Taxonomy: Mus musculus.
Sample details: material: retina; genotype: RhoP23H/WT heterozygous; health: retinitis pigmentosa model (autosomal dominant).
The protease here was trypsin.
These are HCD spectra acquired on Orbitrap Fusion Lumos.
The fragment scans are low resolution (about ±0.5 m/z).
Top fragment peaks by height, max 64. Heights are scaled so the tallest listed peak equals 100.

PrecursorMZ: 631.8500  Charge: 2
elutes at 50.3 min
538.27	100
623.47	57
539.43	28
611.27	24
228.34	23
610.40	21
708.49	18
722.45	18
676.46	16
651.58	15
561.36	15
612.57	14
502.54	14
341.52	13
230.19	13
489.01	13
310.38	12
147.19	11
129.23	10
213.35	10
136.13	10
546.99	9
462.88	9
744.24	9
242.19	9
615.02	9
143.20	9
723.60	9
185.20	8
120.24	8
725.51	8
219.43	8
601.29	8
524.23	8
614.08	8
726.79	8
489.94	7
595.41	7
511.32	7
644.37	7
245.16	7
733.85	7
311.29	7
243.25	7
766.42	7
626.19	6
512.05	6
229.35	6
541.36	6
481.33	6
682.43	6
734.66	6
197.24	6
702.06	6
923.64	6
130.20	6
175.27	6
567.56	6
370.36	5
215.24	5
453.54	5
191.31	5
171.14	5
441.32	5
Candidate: AAVQK(carb)AIPMYK
Conf.: 90%
Mods: carbamylation on K5
Chemical formula: C57H95N15O15S
Precursor error: +0.1 ppm
Explained intensity: 41%
Bond coverage: 9 of 10
Protein match: V-type proton ATPase subunit E 1 (Atp6v1e1, P50518)
Position in protein: 146-156
Taxon: Mus musculus
Peak annotations: 538.27: y4 | 539.43: y4 isotope | 708.49: b7-17 | 722.45: y6 | 651.58: y5 | 612.57: b6 | 310.38: y2 | 147.19: y1 | 129.23: y1-18 | 136.13: imm(Y) | 242.19: b3 | 143.20: b2 | 723.60: y6 isotope | 725.51: b7 | 524.23: b5-17 | 595.41: b6-17 | 511.32: y8(2+) | 541.36: b5 | 370.36: b4 | 441.32: y3